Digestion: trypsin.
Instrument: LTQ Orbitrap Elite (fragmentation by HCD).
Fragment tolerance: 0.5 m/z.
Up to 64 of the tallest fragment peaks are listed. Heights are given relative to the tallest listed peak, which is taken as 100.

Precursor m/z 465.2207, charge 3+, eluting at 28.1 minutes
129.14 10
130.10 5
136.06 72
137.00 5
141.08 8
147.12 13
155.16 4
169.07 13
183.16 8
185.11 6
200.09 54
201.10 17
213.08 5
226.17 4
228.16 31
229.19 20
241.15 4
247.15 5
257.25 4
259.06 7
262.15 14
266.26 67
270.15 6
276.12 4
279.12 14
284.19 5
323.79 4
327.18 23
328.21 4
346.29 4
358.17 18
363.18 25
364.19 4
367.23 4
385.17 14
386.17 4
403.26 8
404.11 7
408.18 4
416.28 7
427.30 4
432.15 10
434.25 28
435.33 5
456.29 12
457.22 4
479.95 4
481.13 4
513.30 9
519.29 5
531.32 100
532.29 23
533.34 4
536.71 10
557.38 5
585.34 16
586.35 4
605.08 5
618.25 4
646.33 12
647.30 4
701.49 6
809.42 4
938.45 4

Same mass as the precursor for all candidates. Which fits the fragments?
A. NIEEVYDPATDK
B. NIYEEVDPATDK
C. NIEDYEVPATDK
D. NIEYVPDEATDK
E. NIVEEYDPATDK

Answer: E
Matched b and y fragment ions: 12 for A, 9 for B, 8 for C, 6 for D and 14 for E.

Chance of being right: 0.99
Fragment matches: 129.14: y1-18 | 136.06: imm(Y) | 147.12: y1 | 200.09: a2 | 228.16: b2 | 262.15: y2 | 266.26: y5(2+) | 323.79: y6(2+) | 327.18: b3 | 363.18: y3 | 364.19: y3+i | 416.28: y4-18 | 432.15: b7(2+) | 434.25: y4 | 435.33: y4+i | 456.29: b4 | 457.22: b4+i | 513.30: y5-18 | 531.32: y5 | 532.29: y5+i | 585.34: b5 | 586.35: b5+i | 646.33: y6 | 647.30: y6+i | 809.42: y7 | 938.45: y8